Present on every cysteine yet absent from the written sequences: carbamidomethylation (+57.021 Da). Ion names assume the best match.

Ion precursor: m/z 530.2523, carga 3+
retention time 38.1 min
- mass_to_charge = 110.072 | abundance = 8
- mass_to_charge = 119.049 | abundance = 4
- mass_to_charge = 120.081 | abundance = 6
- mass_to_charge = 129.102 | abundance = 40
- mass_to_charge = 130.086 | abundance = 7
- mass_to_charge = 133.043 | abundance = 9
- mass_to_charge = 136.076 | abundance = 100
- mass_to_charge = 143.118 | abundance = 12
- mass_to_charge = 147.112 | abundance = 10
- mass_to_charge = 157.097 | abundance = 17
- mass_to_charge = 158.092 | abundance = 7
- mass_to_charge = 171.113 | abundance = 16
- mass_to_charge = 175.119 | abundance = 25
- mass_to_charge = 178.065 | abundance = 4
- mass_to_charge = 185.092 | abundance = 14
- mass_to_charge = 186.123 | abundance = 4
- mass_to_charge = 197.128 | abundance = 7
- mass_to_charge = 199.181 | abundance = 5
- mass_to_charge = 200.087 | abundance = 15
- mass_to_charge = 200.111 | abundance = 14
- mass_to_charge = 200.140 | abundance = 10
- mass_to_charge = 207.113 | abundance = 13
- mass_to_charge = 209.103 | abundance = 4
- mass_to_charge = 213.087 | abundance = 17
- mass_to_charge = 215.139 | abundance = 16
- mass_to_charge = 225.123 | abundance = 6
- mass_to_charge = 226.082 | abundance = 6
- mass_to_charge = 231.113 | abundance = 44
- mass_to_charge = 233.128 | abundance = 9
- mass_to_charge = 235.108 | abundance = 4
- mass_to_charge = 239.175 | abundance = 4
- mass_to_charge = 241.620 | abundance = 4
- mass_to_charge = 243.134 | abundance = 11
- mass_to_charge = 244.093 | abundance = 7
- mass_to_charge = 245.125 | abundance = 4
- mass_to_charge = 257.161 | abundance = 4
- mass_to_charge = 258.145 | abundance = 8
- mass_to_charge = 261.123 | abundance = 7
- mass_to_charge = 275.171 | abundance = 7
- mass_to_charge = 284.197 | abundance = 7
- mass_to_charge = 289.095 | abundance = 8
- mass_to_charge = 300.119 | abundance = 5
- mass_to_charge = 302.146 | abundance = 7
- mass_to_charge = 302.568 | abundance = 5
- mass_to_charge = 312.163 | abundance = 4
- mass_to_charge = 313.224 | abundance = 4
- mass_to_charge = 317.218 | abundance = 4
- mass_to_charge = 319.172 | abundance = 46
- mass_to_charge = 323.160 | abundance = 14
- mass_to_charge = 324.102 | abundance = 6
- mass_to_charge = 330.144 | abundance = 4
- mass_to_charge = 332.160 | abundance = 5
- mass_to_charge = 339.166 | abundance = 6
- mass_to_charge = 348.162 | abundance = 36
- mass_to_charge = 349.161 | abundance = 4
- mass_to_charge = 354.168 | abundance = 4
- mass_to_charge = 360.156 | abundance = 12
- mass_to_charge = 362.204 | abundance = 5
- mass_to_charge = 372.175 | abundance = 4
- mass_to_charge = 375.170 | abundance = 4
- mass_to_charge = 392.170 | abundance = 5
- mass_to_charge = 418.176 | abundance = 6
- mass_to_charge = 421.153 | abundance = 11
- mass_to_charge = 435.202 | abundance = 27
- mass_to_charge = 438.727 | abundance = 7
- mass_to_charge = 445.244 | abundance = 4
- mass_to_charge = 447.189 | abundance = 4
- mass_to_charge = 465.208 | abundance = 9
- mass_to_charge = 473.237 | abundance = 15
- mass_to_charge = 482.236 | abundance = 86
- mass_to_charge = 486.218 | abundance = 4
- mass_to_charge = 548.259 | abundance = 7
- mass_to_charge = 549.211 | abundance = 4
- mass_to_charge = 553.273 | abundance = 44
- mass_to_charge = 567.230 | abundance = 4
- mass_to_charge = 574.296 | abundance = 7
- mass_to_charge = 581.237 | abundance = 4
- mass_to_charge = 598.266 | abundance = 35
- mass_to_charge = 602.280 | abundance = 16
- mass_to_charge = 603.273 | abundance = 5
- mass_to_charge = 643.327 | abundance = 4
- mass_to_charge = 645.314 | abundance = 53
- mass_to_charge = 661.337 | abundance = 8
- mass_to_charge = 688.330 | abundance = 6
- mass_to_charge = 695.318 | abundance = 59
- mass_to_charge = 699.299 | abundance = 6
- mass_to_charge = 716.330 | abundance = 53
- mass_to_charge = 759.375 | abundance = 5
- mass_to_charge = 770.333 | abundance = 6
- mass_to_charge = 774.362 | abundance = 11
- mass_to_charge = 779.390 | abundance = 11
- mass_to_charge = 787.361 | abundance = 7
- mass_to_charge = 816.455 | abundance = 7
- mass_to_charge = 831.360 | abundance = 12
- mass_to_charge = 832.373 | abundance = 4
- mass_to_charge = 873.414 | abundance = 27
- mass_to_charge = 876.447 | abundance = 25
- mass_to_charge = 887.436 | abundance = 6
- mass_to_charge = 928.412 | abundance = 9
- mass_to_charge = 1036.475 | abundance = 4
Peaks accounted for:
175.119  y1
319.172  y3
482.236  y4
241.620  y4++
553.273  y5
716.330  y6
831.360  y7
928.412  y8
695.318  y12++
200.140  b2
313.224  b3
574.296  b5
661.337  b6
873.414  b8
1036.475  b9
158.092  y1-NH3
245.125  y2-NH3
302.146  y3-NH3
465.208  y4-NH3
699.299  y6-NH3
643.327  b6-H2O
157.097  SP-CO internal
185.092  SP internal
197.128  LT-H2O internal
207.113  YA-CO internal
213.087  PD internal
215.139  LT internal
235.108  YA internal
300.119  SPD internal
375.170  LTC internal
447.189  PDYA internal
133.043  immonium C(cam)
136.076  immonium Y
Putative peptide: AKLTCSPDYAYGSR
ID confidence: high
Lower-ranked matches: nothing close
Modified residues: only the fixed ones
Monoisotopic mass: 1587.7351 Da
Error: -0.0 ppm
Explained intensity: 49%
Source protein: peptidylprolyl isomerase (GEV33_013567, A0A8J6H6X2)
Residues: 73-86
Organism: Tenebrio molitor
Apparently also in the isolation window: VAIEPGVGCR (2+), giving b2 171.113, b3 284.197, y3 392.170, y5 548.259, y6 645.314, y8 887.436

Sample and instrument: The sample is from Tenebrio molitor. Sample conditions: material: ovary; time: 1 days post-eclosion. Peptides were produced with trypsin as the protease. The spectra come from Q Exactive HF, and fragmentation was by HCD.